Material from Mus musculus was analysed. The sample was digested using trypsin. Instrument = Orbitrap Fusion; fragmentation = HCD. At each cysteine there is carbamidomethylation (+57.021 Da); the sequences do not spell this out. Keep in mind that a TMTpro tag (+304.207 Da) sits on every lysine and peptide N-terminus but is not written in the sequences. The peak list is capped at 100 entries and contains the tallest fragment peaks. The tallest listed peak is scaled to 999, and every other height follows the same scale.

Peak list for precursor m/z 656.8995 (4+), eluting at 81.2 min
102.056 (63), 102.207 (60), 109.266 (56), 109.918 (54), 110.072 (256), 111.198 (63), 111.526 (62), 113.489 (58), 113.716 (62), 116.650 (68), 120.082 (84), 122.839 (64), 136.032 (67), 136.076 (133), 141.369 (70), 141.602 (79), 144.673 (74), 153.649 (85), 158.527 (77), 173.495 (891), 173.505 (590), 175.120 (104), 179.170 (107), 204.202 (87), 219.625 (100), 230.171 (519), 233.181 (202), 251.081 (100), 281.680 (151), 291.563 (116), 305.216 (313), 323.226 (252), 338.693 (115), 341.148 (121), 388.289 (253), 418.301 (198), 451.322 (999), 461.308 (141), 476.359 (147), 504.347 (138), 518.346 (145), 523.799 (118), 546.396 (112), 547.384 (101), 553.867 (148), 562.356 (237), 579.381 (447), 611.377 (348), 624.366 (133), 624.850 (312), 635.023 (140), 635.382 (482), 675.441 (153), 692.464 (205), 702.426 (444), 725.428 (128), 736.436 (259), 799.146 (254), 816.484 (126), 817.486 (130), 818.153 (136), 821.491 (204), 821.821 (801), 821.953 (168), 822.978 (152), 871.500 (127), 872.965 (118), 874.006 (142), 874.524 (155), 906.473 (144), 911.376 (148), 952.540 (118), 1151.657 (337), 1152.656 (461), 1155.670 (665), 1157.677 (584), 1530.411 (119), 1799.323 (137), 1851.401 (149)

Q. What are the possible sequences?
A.
- LKGQADYEEVKK | 99%

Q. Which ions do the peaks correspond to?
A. y1 = 451.322, y6(2+) = 702.426, y11(3+) = 736.436, b1 = 418.301, b4(2+) = 518.346, b5(2+) = 553.867, b6(2+) = 611.377, b9(2+) = 821.953, b11(3+) = 725.428, imm E = 102.056, imm Y = 136.076, whole tag = 305.216

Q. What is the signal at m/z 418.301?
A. At m/z 418.301 the ion is b1, which denotes the first residue (L), charge 1+.

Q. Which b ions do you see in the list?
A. b1, b4, b5, b6, b9 and b11.

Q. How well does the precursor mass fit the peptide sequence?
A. Using the theoretical m/z of 656.8996, one obtains an error of -0.1 ppm.

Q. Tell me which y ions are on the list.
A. y1, y6 and y11.